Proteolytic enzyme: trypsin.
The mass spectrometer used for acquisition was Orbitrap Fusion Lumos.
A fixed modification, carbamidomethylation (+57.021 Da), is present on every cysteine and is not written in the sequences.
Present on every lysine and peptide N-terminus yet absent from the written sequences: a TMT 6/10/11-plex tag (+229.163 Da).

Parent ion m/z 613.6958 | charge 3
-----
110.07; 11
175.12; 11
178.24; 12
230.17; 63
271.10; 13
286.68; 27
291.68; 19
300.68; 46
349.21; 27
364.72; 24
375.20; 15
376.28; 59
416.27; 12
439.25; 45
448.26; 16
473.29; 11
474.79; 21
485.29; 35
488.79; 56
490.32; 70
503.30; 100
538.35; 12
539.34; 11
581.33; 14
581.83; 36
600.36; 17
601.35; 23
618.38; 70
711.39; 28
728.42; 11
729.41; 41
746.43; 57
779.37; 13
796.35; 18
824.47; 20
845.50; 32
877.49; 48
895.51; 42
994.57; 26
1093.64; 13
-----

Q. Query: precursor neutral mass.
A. 1838.066 Da = 3 × (m/z − 1.00728).

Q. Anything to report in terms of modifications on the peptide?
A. Modifications to report: none.

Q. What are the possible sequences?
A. VSSPPPTVVQQNK
Confidence: near certain, 99%
Not ruled out: n/a

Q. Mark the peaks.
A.
- y1, 376.28
- y2, 490.32
- y3, 618.38
- y4, 746.43
- y5, 845.50
- b2, 416.27
- b3, 503.30
- b4, 600.36
- b7, 895.51
- b8, 994.57
- b9, 1093.64
- y2-NH3, 473.29
- y3-NH3, 601.35
- y4-H2O, 728.42
- y4-NH3, 729.41
- b3-H2O, 485.29
- b7-H2O, 877.49
- whole tag, 230.17

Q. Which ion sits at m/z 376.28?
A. Peak m/z 376.28 -> y1: the last residue (K), charge 1+.

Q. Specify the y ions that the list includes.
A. y1, y2, y3, y4 and y5.

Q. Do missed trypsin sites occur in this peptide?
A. Zero missed sites.